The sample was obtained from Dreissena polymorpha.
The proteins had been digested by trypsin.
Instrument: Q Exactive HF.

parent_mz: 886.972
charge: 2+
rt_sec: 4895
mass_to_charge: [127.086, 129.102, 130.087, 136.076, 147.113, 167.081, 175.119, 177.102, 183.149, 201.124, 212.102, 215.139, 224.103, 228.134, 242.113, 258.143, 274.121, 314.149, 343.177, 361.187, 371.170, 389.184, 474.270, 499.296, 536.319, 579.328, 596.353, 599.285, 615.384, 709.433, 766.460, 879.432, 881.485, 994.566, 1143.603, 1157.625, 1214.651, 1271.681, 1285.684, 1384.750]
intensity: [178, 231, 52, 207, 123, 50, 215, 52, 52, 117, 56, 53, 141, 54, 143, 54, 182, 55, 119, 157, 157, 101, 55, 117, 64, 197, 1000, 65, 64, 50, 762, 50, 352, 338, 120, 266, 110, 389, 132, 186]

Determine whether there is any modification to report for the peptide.
No modification to report.

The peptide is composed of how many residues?
Its length is 16 residues.

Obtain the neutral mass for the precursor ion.
Mass (neutral) 1771.929 Da, computed as (m/z − 1.00728) × 2.

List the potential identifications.
GPSFINYLDGLPPINR (0.99)

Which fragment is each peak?
596.353: y5, 766.460: y7, 1271.681: y11, 881.485: y8, 994.566: y9, 1157.625: y10, 175.119: y1, 136.076: imm(Y), 579.328: y10++, 1384.750: y12, 127.086: a2, 361.187: a4, 371.170: b4-H2O, 242.113: b3, 224.103: b3-H2O, 499.296: y4, 389.184: b4, 599.285: b6-NH3, 228.134: IN internal, 709.433: y6

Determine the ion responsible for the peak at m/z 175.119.
mz=175.119; ion=y1; description=the last residue (R), charge 1+

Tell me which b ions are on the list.
b3 and b4.